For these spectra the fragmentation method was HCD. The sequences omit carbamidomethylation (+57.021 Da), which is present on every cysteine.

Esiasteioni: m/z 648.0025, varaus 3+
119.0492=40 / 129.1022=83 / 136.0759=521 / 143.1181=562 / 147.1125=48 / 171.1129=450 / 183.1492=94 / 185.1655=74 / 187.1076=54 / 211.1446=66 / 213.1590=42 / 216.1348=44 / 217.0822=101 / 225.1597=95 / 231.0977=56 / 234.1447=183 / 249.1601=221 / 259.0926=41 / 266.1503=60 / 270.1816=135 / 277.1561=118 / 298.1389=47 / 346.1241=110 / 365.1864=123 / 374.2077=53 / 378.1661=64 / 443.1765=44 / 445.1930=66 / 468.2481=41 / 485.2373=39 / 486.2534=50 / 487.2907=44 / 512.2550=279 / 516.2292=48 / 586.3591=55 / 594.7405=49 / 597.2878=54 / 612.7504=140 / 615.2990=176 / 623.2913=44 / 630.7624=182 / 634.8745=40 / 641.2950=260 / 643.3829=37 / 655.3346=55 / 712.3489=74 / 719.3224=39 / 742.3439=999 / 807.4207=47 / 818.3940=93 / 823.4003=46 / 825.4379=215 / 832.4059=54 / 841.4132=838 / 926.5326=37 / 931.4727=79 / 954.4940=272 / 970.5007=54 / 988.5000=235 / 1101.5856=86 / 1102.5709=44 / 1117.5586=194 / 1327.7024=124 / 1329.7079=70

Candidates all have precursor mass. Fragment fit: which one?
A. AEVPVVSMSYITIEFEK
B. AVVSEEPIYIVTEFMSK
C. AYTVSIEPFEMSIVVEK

The answer is AVVSEEPIYIVTEFMSK, option B. A count of matched b and y ions gives 1 for A, 18 for B and 1 for C.

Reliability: 99%
Fragment matches: 147.11 [y1], 234.14 [y2], 365.19 [y3], 512.26 [y4], 641.30 [y5], 742.34 [y6], 841.41 [y7], 954.49 [y8], 1117.56 [y9], 1327.70 [y11], 171.11 [b2], 270.18 [b3], 486.25 [b5], 615.30 [b6], 712.35 [b7], 825.44 [b8], 988.50 [b9], 1101.59 [b10], 129.10 [y1-H2O], 216.13 [y2-H2O], 623.29 [y5-H2O], 823.40 [y7-H2O], 468.25 [b5-H2O], 597.29 [b6-H2O], 807.42 [b8-H2O], 970.50 [b9-H2O], 143.12 [a2], 183.15 [int PI-CO], 185.17 [int IV-CO], 187.11 [int VS], 211.14 [int PI], 213.16 [int IV], 217.08 [int SE], 231.10 [int TE], 249.16 [int IY-CO], 259.09 [int EE], 277.16 [int IY], 346.12 [int SEE], 374.21 [int PIY], 378.17 [int TEF], 443.18 [int SEEP], 445.19 [int VSEE], 487.29 [int PIYI], 586.36 [int PIYIV], 136.08 [immonium Y]